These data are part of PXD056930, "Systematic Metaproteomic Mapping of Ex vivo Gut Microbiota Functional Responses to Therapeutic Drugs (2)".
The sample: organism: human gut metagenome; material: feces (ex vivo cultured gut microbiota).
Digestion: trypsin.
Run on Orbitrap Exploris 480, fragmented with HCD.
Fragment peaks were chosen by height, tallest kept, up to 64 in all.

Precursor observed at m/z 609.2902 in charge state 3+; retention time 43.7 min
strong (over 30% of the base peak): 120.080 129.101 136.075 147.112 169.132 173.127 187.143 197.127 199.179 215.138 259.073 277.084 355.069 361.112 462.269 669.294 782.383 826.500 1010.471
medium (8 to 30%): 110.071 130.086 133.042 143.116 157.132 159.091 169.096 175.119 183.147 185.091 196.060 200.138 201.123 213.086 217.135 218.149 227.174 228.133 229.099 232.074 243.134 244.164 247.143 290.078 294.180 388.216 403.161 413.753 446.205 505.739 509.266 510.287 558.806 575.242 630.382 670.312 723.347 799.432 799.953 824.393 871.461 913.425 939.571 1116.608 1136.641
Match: TIAC(+57.02)EIQPMLC(+57.02)GSAFK - 0.99
PTMs: carbamidomethylation on C4 and carbamidomethylation on C11
Elemental formula: C78H128N20O24S3
Calculated monoisotopic mass: 1824.8572 Da
Share of listed intensity explained: 43%
Backbone bonds with an ion: 10 of 15
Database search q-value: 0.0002
Neutral mass: 1824.849 Da
Identified fragments: 147.112 y1 +K | 294.180 y2 +F | 509.266 y5 +GSA | 669.294 y6 +C(+57.02) | 782.383 y7 +L | 913.425 y8 +M | 1010.471 y9 +P | 505.739 y9^2+ | 215.138 b2 +TI | 446.205 b4 +AC(+57.02) | 575.242 b5 +E | 129.101 y1-18 | 130.086 y1-17 | 197.127 b2-18 | 670.312 b6-18 | 187.143 a2 | 361.112 int. AC(+57.02)E | 403.161 int. C(+57.02)EI | 120.080 imm. F | 133.042 imm. C(cam)